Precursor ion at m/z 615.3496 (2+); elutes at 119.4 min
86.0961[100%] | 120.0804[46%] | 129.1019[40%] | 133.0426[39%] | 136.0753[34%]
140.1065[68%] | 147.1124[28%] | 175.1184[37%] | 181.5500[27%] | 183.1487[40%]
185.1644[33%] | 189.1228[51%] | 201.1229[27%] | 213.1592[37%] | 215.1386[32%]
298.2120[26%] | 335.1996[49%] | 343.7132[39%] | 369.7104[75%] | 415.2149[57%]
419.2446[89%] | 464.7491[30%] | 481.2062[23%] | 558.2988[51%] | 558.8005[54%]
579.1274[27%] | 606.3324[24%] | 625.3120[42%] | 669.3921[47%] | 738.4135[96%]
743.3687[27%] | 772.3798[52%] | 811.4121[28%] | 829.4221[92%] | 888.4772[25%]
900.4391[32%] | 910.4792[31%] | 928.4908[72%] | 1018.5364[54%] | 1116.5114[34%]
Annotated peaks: 189.1228 is y2 | 298.2120 is b2 | 669.3921 is b7 | 335.1996 is b7^2 | 829.4221 is b8 | 415.2149 is b8^2 | 928.4908 is b9 | 464.7491 is b9^2 | 811.4121 is b8-H2O | 910.4792 is b9-H2O | 86.0961 is L/I immonium | 133.0426 is C(cam) immonium
Best match: IK(prop)SVGGAC(cam)VLVA
How sure: 80%
Could also be: none

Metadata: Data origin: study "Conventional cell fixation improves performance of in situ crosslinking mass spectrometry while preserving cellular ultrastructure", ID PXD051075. Species listed for the study: Escherichia coli and Homo sapiens. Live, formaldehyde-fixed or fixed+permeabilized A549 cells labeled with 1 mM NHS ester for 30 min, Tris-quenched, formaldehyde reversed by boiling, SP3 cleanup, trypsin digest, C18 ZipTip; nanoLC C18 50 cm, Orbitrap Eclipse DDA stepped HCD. Sample details: strain: A549; material: cells; treatment: 4% formaldehyde fixation; dose: 1 mM labeling reagent; time: 30 min labeling; medium: Ham's F-12K with 10% FBS. The digestion used trypsin. Note that the data were acquired on Orbitrap Eclipse with HCD fragmentation.